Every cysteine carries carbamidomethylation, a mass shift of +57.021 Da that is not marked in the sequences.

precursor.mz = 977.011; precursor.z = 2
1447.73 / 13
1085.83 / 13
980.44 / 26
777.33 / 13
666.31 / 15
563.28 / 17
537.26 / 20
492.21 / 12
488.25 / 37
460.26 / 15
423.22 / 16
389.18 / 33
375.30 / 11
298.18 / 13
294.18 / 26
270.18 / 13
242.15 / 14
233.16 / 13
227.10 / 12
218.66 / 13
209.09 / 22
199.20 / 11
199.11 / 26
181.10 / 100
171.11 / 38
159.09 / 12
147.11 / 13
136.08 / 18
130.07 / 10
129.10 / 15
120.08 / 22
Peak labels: 147.11 (y1 +K); 294.18 (y2 +F); 423.22 (y3 +E); 537.26 (y5 +GG); 666.31 (y6 +E); 980.44 (y8 +WQ); 1447.73 (y13); 209.09 (b2 +(pyro)-QP); 563.28 (b6); 129.10 (y1-H2O); 777.33 (y7-NH3); 389.18 (b4-H2O); 488.25 (b5-H2O); 181.10 (a2); 171.11 (PT-CO internal); 199.11 (PT internal); 242.15 (GAL internal); 120.08 (F immonium); 159.09 (W immonium)
Match: (pyro)-QPPTVGALLIWQEGGEFK
Confidence: 90%
PTMs: cyclisation to pyroglutamate on the N-terminus | Chemical formula: C92H137N21O26 | Theoretical neutral mass: 1952.0044 Da | Matched intensity: 75% | Backbone bonds with an ion: 9 of 17 | Protein match: Bifunctional glutathionylspermidine synthetase/amidase [includes: glutathionylspermidine synthase and glutathionylspermidine amidase (gsp, B4EUC1) | Protein's organism: Proteus mirabilis | Residues the ladder does not order: Q1-P2, P3-V5, A7-I10, W11-Q12

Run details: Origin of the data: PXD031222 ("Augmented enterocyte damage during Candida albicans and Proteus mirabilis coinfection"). Species in the dataset: Candida albicans and Proteus mirabilis HI4320. Sample conditions: strain: HI4320; medium: KBM cell culture medium; treatment: none (unconditioned medium); time: 5 h. Protein cleavage by trypsin. The data come from Q Exactive HF.